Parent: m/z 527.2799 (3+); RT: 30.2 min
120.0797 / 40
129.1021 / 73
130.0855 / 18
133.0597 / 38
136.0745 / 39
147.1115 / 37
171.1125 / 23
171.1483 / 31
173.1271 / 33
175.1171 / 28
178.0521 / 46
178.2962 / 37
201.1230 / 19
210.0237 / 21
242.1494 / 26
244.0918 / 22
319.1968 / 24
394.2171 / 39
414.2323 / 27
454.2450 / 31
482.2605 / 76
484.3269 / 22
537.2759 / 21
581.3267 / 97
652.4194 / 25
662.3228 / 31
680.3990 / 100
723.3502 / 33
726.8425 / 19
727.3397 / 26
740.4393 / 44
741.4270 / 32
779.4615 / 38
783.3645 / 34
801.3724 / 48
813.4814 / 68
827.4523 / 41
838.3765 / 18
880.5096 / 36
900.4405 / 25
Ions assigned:
* 129.1021 = y1-H2O
* 130.0855 = y1-NH3
* 136.0745 = imm Y
* 147.1115 = y1
* 201.1230 = y2-NH3
* 244.0918 = b2
* 319.1968 = y3
* 482.2605 = y4
* 581.3267 = y5
* 680.3990 = y6
* 779.4615 = y7
* 783.3645 = b7-H2O
* 801.3724 = b7
* 880.5096 = y8
* 900.4405 = b8
Candidate: DQDNKVTVVVYTAK (0.99)
Modifications: none; Molecular formula: C69H114N18O24; Calculated monoisotopic mass: 1578.8253 Da; Error: -4.7 ppm; Explained intensity: 46%; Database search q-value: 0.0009; Residues whose order the peaks leave open: D1-Q2, D3-V6, T12-A13

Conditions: Enzymatic digestion was performed using trypsin. For these measurements the instrument was LTQ Orbitrap Elite and fragmentation was done by HCD.